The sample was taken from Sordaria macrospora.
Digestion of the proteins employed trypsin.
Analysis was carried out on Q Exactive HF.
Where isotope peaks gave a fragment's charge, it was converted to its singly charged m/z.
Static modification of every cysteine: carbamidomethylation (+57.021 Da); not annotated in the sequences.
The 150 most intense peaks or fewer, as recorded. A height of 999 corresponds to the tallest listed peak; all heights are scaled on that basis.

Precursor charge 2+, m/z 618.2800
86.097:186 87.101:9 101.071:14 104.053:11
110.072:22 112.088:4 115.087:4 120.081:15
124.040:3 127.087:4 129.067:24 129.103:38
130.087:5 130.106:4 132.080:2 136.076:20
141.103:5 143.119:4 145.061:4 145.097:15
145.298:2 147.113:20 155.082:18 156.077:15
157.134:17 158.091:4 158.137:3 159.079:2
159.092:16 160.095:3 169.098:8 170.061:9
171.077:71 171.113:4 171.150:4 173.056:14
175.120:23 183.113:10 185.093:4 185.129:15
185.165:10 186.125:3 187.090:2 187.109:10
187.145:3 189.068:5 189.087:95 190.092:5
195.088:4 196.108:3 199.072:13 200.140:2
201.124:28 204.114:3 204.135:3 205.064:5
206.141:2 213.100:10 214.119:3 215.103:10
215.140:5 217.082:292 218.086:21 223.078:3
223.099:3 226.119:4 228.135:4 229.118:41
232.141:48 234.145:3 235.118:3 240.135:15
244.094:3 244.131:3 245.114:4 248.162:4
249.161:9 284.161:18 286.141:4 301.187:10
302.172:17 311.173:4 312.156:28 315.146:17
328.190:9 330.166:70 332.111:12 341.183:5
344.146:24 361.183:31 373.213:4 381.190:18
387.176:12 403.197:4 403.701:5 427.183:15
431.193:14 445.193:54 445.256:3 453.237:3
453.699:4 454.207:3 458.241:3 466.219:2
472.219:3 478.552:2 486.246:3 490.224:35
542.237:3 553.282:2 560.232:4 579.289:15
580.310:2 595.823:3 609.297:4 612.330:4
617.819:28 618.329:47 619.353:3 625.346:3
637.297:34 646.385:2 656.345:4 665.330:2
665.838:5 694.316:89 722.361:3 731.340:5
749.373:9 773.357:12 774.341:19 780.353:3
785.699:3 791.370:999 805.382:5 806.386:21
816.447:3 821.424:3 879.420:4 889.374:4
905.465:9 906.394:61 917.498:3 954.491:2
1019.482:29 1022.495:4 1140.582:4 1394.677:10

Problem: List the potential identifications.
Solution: TDLDPGFEEGR (0.99)

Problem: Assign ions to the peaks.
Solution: y7 = 791.37 | b2 = 217.08 | imm(L/I) = 86.10 | a2 = 189.09 | y6 = 694.32 | b3 = 330.17 | y8 = 906.39 | b4 = 445.19 | y2 = 232.14 | int DL = 229.12 | y4 = 490.22 | y5 = 637.30 | y3 = 361.18 | y9 = 1019.48 | int DL-CO = 201.12 | b3-H2O = 312.16 | int DLD = 344.15 | y1 = 175.12 | b2+i = 218.09 | y7-NH3 = 774.34 | int PG = 155.08 | a3 = 302.17 | imm(F) = 120.08 | b4-H2O = 427.18 | int PGFE = 431.19 | b2-H2O = 199.07 | y7-H2O = 773.36 | imm(L/I)+i = 87.10 | a2+i = 190.09 | y8-NH3 = 889.37 | int PGFEE = 560.23 | imm(R-NH3) = 112.09 | int PG-CO = 127.09 | y1-NH3 = 158.09 | y8²⁺ = 453.70 | y4-H2O = 472.22

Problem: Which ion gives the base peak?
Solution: m/z 791.370 is y7: the last 7 residues (PGFEEGR), charge 1+.

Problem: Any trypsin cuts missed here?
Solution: Count: 0.

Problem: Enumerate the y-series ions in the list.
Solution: y1, y2, y3, y4, y5, y6, y7, y8 and y9.

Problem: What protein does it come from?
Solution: Nuclear cap-binding protein subunit 2 (SMACR_05283, A0A8S8ZN74), residues 130 to 140.